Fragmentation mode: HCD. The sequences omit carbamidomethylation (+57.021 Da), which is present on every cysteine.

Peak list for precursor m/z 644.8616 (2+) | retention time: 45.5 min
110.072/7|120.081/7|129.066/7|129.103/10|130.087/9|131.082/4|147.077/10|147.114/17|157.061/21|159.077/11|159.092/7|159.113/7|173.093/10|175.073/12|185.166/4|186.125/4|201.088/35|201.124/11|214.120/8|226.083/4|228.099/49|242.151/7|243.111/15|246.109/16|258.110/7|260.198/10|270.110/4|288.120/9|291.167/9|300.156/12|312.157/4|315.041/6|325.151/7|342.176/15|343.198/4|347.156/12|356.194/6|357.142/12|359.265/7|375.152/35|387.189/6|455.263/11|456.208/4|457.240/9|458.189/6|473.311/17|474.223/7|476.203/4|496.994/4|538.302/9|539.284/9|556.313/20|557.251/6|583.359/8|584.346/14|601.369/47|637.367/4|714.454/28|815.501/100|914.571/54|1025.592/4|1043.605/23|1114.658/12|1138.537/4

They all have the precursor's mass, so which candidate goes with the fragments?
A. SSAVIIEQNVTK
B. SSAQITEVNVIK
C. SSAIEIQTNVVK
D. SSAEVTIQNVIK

Pick D, SSAEVTIQNVIK. Ion matches (b and y): 5 for A, 8 for B, 5 for C and 14 for D.

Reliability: firm
Peak labels: y1-H2O = 129.103, y1-NH3 = 130.087, internal SA-CO = 131.082, a2 = 147.077, y1 = 147.114, b2-H2O = 157.061, internal SA = 159.077, internal AE-CO = 173.093, b2 = 175.073, internal NV-CO = 186.125, internal AE = 201.088, internal VT = 201.124, internal NV = 214.120, b3-H2O = 228.099, internal IQ = 242.151, internal QN = 243.111, b3 = 246.109, y2 = 260.198, internal SAE-H2O = 270.110, internal SAE = 288.120, internal AEV = 300.156, internal QNV = 342.176, internal TIQ = 343.198, a4 = 347.156, internal IQN = 356.194, b4-H2O = 357.142, y3 = 359.265, b4 = 375.152, internal SAEV = 387.189, internal IQNV = 455.263, b5-H2O = 456.208, internal TIQN = 457.240, y4 = 473.311, b5 = 474.223, y5-NH3 = 584.346, y5 = 601.369, y6 = 714.454, y7 = 815.501, y8 = 914.571, y9 = 1043.605, y10 = 1114.658